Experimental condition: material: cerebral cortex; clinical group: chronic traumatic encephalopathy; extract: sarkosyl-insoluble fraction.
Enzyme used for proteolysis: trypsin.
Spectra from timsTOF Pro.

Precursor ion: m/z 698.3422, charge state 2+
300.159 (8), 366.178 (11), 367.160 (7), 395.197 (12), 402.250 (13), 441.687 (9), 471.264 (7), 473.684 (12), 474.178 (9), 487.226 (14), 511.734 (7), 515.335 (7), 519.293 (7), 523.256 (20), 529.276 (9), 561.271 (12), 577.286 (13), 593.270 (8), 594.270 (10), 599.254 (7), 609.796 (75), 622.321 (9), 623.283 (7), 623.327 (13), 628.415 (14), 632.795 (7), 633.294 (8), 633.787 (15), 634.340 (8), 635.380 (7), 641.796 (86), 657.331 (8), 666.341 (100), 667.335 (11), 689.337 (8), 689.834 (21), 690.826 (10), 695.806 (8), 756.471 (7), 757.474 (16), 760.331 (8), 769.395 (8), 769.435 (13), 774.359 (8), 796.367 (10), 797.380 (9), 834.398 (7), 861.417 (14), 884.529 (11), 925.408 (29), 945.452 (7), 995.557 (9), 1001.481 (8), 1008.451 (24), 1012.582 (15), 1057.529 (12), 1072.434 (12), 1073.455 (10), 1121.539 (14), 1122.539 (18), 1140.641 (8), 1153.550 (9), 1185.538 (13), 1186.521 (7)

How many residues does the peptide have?
Its length is 11 residues.

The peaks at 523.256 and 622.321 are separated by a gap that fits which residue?
Peak-to-peak difference 99.065; matches valine (V), residue mass 99.068.

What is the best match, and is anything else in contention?
LPLM[Oxidation]EC[Propionamide]VQM[Oxidation]TK
Confidence in the match: almost certain, 99%

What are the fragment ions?
395.197 = y3, 523.256 = y4, 622.321 = y5, 796.367 = y6, 925.408 = y7, 1072.434 = y8, 1185.538 = y9, 593.270 = y9 2+, 641.796 = y10 2+, 471.264 = b4, 774.359 = b6, 1001.481 = b8, 861.417 = y7-CH4SO, 1008.451 = y8-CH4SO, 1121.539 = y9-CH4SO, 561.271 = y9-CH4SO 2+, 609.796 = y10-CH4SO 2+, 632.795 = y10-H2O 2+, 633.294 = y10-NH3 2+, 666.341 = prec-CH4SO 2+, 689.337 = prec-H2O 2+, 689.834 = prec-NH3 2+, 487.226 = PLM[Oxidation]E internal, 1122.539 = y9-CH4SO isotope

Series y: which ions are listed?
y3, y4, y5, y6, y7, y8, y9 and y10.

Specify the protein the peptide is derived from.
ATP-dependent 6-phosphofructokinase, liver type (PFKL, P17858), residues 346 to 356.